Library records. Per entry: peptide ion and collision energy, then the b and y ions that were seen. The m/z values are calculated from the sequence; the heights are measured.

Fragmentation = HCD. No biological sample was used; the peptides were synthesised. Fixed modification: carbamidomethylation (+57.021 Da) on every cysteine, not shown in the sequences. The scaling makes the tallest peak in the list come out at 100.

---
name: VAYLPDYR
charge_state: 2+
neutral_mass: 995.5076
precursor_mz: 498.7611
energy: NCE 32
peaks:
  338.182: 100  # y2
  550.262: 81  # y4
  826.409: 60  # y6
  897.446: 29  # y7
  171.113: 26  # b2
  663.346: 26  # y5
  334.176: 25  # b3
  275.635: 11  # y4++
  175.119: 10  # y1
  453.209: 4  # y3

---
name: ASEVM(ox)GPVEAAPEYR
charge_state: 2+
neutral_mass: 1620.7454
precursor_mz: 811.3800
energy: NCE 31
peaks:
  1088.537: 100  # y10
  564.278: 58  # y4
  1031.516: 48  # y9
  706.352: 40  # y6
  835.394: 32  # y7
  288.119: 26  # b3
  635.315: 26  # y5
  1235.573: 26  # y11
  338.182: 21  # y2
  387.187: 16  # b4
  618.290: 8  # y11++
  159.076: 7  # b2
  934.463: 7  # y8
  175.119: 6  # y1
  516.261: 5  # y9++
  534.223: 5  # b5
  591.244: 4  # b6
  1334.641: 3  # y12
  467.225: 2  # y3
  544.772: 2  # y10++
  667.824: 2  # y12++
  987.445: 2  # b10
  787.365: 1  # b8
  916.408: 1  # b9

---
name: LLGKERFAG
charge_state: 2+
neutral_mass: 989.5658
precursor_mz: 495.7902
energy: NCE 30
peaks:
  764.405: 100  # y7
  439.248: 50  # y8++
  382.706: 44  # y7++
  227.175: 17  # b2
  579.289: 17  # y5
  877.489: 12  # y8
  707.383: 6  # y6
  450.246: 5  # y4
  354.195: 4  # y6++
  458.274: 4  # b8++
  422.756: 2  # b7++
  147.076: 1  # y2
  284.197: 1  # b3
  541.334: 1  # b5

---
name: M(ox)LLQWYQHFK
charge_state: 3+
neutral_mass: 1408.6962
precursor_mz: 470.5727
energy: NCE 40
peaks:
  431.240: 100  # y3
  294.181: 94  # y2
  147.113: 52  # y1
  722.362: 48  # y5
  261.127: 46  # b2
  374.211: 44  # b3
  559.299: 23  # y4
  908.441: 22  # y6
  361.685: 13  # y5++
  216.124: 7  # y3++
  688.349: 3  # b5
  454.724: 2  # y6++
  502.269: 2  # b4
  1036.500: 1  # y7

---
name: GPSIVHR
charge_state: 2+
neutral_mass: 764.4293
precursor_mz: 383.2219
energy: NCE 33
peaks:
  611.362: 100  # y5
  175.119: 62  # y1
  411.246: 60  # y3
  524.330: 34  # y4
  155.081: 30  # b2
  312.178: 27  # y2
  242.114: 19  # b3
  354.711: 9  # y6++
  262.669: 1  # y4++

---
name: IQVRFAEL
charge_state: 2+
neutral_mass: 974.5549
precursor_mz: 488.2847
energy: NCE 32
peaks:
  715.425: 100  # b6
  844.468: 89  # b7
  644.388: 76  # b5
  497.319: 75  # b4
  132.102: 55  # y1
  261.145: 5  # y2
  322.698: 5  # b5++
  249.163: 2  # b4++
  332.182: 2  # y3
  242.150: 1  # b2
  358.216: 1  # b6++

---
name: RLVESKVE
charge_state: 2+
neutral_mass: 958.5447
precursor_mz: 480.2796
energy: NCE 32
peaks:
  713.430: 100  # b6
  406.753: 71  # b7++
  585.336: 55  # b5
  498.303: 37  # b4
  247.129: 28  # y2
  148.060: 25  # y1
  369.261: 10  # b3
  357.219: 8  # b6++
  812.499: 6  # b7
  270.192: 3  # b2
  462.256: 3  # y4
  375.224: 2  # y3
  690.367: 1  # y6

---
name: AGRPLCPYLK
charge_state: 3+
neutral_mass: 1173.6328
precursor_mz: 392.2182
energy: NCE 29
peaks:
  495.304: 100  # b5
  520.313: 74  # y4
  260.197: 47  # y2
  147.113: 28  # y1
  423.260: 21  # y3
  285.167: 20  # b3
  552.305: 20  # y9++
  260.660: 14  # y4++
  655.334: 10  # b6
  248.156: 9  # b5++
  328.171: 8  # b6++
  382.220: 5  # b4
  680.344: 4  # y5
  129.066: 3  # b2
  890.480: 2  # y7

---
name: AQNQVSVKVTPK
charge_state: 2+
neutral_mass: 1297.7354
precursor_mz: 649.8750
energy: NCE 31
peaks:
  244.166: 100  # y2
  758.477: 88  # y7
  200.103: 82  # b2
  1099.647: 63  # y10
  857.545: 56  # y8
  550.327: 46  # y10++
  345.213: 39  # y3
  1055.584: 34  # b10
  442.204: 27  # b4
  147.113: 22  # y1
  572.377: 22  # y5
  985.604: 19  # y9
  314.146: 16  # b3
  954.537: 16  # b9
  541.273: 15  # b5
  671.445: 14  # y6
  444.282: 12  # y4
  628.305: 12  # b6
  727.373: 6  # b7

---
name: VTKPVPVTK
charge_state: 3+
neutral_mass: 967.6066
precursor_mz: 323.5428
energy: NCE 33
peaks:
  444.282: 100  # y4
  248.160: 88  # y2
  147.113: 24  # y1
  347.229: 23  # y3
  640.403: 20  # y6
  222.644: 16  # y4++
  426.271: 15  # b4
  201.123: 10  # b2
  329.218: 5  # b3
  543.350: 5  # y5
  525.340: 3  # b5
  320.705: 2  # y6++
  622.392: 1  # b6

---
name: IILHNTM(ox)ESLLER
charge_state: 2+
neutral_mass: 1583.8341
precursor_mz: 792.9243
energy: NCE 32
peaks:
  623.298: 100  # y10++
  227.175: 89  # b2
  1108.530: 59  # y9
  679.840: 53  # y11++
  175.119: 43  # y1
  477.318: 30  # b4
  994.487: 27  # y8
  1245.589: 25  # y10
  617.362: 23  # y5
  746.404: 18  # y6
  304.162: 12  # y2
  736.382: 12  # y12++
  893.440: 11  # y7
  417.246: 10  # y3
  1358.673: 10  # y11
  340.259: 8  # b3
  530.330: 6  # y4
  692.409: 5  # b6
  1055.519: 5  # b9
  968.487: 3  # b8
  497.747: 2  # y8++
  528.263: 2  # b9++
  839.444: 2  # b7
  1281.687: 2  # b11
  1168.603: 1  # b10

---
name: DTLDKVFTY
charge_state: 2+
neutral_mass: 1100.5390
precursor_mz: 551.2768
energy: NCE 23
peaks:
  885.472: 100  # y7
  182.081: 88  # y1
  772.388: 79  # y6
  283.129: 73  # y2
  819.425: 67  # b7
  217.082: 60  # b2
  920.472: 60  # b8
  443.239: 23  # y7++
  672.356: 22  # b6
  657.361: 15  # y5
  460.740: 10  # b8++
  430.197: 9  # y3
  445.193: 9  # b4
  573.288: 7  # b5
  330.166: 6  # b3
  493.763: 5  # y8++
  529.266: 3  # y4
  410.216: 1  # b7++

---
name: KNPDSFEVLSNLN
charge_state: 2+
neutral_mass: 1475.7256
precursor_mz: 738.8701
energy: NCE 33
peaks:
  917.436: 100  # b8
  246.145: 75  # y2
  818.368: 74  # b7
  133.061: 72  # y1
  1030.520: 36  # b9
  459.222: 32  # b8++
  1231.595: 27  # b11
  243.145: 24  # b2
  409.688: 22  # b7++
  689.325: 17  # b6
  455.225: 16  # b4
  672.843: 16  # b12++
  559.280: 14  # b10++
  1117.552: 14  # b10
  515.764: 12  # b9++
  447.220: 10  # y4
  542.257: 10  # b5
  360.188: 9  # y3
  560.304: 9  # y5
  616.301: 3  # b11++
  659.372: 2  # y6
  1344.679: 2  # b12
  340.198: 1  # b3